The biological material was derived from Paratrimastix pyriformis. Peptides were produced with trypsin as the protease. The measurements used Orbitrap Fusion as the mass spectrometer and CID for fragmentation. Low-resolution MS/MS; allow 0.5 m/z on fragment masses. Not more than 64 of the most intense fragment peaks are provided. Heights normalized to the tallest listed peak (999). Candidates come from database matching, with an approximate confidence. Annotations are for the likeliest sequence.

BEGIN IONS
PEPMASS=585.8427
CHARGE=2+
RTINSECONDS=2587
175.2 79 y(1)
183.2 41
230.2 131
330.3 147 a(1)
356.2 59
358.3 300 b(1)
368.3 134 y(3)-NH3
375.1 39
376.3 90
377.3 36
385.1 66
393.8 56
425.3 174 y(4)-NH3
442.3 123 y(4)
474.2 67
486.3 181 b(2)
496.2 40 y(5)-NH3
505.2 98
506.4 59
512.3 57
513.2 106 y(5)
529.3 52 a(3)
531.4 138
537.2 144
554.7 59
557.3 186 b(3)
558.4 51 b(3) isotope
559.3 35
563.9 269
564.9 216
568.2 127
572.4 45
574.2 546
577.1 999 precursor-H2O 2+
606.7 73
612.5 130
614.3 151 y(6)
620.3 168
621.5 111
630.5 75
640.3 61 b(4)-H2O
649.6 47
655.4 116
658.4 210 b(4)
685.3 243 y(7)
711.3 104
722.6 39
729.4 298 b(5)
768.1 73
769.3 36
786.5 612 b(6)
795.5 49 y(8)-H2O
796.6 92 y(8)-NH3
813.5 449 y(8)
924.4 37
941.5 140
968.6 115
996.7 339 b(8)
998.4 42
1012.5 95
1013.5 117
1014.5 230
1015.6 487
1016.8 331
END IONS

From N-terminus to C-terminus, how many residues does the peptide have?
It has 9 residues.

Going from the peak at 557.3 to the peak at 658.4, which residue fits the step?
The residue matching the gap of 101.1 is threonine (T), residue mass 101.0.

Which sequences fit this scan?
[TMT6plex]-QQATAGPIR
Reliability: 99%

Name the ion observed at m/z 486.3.
m/z 486.3 is assigned as b(2), that is, the first 2 residues (QQ), charge 1+.

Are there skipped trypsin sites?
There are none.